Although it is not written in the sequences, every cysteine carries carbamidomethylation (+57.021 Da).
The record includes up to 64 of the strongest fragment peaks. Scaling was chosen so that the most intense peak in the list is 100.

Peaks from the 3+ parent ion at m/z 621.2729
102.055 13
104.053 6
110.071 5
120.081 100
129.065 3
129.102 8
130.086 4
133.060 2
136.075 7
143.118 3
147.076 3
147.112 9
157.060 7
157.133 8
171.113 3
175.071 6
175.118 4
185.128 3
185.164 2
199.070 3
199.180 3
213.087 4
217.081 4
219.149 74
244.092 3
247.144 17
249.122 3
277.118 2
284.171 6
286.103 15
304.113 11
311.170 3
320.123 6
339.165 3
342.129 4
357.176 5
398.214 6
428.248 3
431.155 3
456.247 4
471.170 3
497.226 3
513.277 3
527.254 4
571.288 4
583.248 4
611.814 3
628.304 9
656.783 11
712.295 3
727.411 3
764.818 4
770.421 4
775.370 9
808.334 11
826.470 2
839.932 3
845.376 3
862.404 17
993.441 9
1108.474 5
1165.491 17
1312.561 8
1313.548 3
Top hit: FVSSEFGDMSFTENHK 0.99
Mods: none; Chemical formula: C82H116N20O28S; Theoretical neutral mass: 1860.7989 Da; Matched intensity: 82%; Backbone bonds with an ion: 13 of 15; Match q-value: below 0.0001; Precursor neutral mass: 1860.797 Da; Residues whose order the peaks leave open: F1-V2, S4-E5
Peak annotations: 120.081 is immonium F | 219.149 is a2 | 862.404 is y7 | 1165.491 is y10 | 247.144 is b2 | 286.103 is int(SSE-H2O) | 102.055 is immonium E | 304.113 is int(SSE) | 656.783 is y11++ | 808.334 is y14++ | 775.370 is y6 | 628.304 is y5 | 993.441 is y8 | 147.112 is y1 | 129.102 is y1-H2O | 1312.561 is y11 | 157.060 is int(SS-H2O) | 320.123 is int(FGD) | 284.171 is y2 | 104.053 is immonium M | 175.071 is int(SS) | 398.214 is y3 | 1108.474 is y9 | 110.071 is immonium H | 583.248 is y10++ | 217.081 is int(SE) | 527.254 is y4 | 130.086 is y1-NH3 | 764.818 is y13++ | 712.295 is y12-H2O++ | 147.076 is int(SS-CO) | 244.092 is int(EN) | 249.122 is int(FT) | 199.070 is int(SE-H2O) | 497.226 is y8++ | 845.376 is y7-NH3 | 277.118 is int(EF)

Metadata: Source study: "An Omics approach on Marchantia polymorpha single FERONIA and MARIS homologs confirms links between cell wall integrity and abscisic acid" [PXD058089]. Sample: Marchantia polymorpha. Sample conditions: run type: fraction series; material: thallus with rhizoids; pooled conditions: Tak-1, Tak-2, Mpfer-1, Mpmri-1; extract: strong cation exchange fractionation; fraction: SCX fraction 8. Peptides were generated by digestion with trypsin. Acquisition: HCD on Q Exactive Plus.